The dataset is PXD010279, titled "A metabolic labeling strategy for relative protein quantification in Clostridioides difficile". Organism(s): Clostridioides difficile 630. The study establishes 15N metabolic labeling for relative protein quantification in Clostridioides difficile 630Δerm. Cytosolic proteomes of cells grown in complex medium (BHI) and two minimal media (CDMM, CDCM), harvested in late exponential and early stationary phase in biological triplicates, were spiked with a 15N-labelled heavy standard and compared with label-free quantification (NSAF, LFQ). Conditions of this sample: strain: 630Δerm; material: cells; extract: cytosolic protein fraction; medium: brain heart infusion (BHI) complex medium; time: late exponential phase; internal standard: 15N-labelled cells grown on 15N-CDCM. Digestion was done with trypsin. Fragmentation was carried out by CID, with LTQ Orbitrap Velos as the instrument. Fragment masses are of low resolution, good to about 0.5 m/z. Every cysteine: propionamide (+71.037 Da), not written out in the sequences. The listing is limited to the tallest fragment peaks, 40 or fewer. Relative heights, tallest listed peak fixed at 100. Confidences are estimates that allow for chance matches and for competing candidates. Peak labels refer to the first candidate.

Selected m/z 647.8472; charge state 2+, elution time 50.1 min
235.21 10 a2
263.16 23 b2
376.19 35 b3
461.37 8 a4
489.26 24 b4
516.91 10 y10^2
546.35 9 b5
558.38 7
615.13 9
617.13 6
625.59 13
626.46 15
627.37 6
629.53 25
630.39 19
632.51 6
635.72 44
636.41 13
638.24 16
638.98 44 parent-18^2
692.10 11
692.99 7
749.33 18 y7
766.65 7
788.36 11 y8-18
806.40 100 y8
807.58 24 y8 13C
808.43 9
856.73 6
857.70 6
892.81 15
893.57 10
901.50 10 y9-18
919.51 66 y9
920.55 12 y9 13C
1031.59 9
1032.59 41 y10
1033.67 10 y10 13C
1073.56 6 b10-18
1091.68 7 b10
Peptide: VYIIGTEDSIGK
Estimated probability: 0.90
Molecular formula: C58H95N13O20; Monoisotopic mass: 1293.6816 Da; Matched intensity: 64%; Bonds covered: 5 of 11; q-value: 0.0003; Protein's organism: Clostridioides difficile; Order not fixed by the main ion series: V1-Y2, T6-I10, G11-K12